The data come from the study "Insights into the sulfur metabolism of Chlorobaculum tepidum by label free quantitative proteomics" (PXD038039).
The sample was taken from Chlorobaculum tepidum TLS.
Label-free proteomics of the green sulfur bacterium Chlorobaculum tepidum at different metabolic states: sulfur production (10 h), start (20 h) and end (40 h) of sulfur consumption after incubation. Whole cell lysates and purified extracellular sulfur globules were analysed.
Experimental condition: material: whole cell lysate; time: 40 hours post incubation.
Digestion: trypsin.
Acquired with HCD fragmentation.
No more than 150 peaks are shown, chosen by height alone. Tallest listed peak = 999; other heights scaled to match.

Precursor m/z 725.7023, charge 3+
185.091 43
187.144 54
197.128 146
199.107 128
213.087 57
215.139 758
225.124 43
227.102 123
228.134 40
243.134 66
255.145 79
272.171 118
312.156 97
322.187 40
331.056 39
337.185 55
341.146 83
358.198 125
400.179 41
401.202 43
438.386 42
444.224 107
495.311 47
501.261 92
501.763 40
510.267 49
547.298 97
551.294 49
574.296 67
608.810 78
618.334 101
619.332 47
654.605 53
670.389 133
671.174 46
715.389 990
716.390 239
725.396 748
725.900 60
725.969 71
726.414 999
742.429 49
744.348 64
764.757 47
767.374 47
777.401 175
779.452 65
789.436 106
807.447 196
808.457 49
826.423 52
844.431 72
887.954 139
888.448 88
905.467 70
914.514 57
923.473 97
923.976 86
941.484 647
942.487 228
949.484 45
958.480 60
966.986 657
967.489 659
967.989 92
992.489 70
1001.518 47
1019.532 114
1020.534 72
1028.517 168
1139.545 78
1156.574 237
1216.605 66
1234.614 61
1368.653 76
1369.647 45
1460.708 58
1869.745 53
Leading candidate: EISAIRHPDQSPEPAFQPR, 0.99
Formula: C95H147N29O30; Theoretical neutral mass: 2174.0869 Da; Error: -0.8 ppm; Share of listed intensity explained: 73%; Bond coverage: 13 of 18; Organism: Chlorobaculum tepidum; Observed mass: 2174.085 Da
Peak assignments: internal-SP at 185.091 | internal-PE-CO at 199.107 | internal-PD at 213.087 | a2 at 215.139 | b2-H2O at 225.124 | internal-PE at 227.102 | b2 at 243.134 | y2-NH3 at 255.145 | y2 at 272.171 | b3-H2O at 312.156 | internal-PDQ at 341.146 | y6++ at 358.198 | b4 at 401.202 | internal-PAFQ at 444.224 | b9-H2O++ at 501.261 | b9-H2O++ iso1 at 501.763 | b9++ at 510.267 | y4 at 547.298 | b10++ at 574.296 | b11-H2O++ at 608.810 | y5 at 618.334 | y5 iso1 at 619.332 | b6 at 670.389 | y6 at 715.389 | y6 iso1 at 716.390 | y13-H2O++ at 744.348 | a7 at 779.452 | b7-H2O at 789.436 | b7 at 807.447 | b7 iso1 at 808.457 | y7-H2O at 826.423 | y7 at 844.431 | y15++ at 887.954 | y15++ iso1 at 888.448 | y16++ at 923.473 | y16++ iso1 at 923.976 | y8 at 941.484 | y8 iso1 at 942.487 | y17-NH3++ at 958.480 | y17++ at 966.986 | y17++ iso1 at 967.489 | y17++ iso2 at 967.989 | b18-NH3++ at 992.489 | b9-H2O at 1001.518 | b9 at 1019.532 | b9 iso1 at 1020.534 | y9 at 1028.517 | y10-NH3 at 1139.545 | y10 at 1156.574 | b11-H2O at 1216.605 | b11 at 1234.614 | y12 at 1368.653 | y12 iso1 at 1369.647 | b13 at 1460.708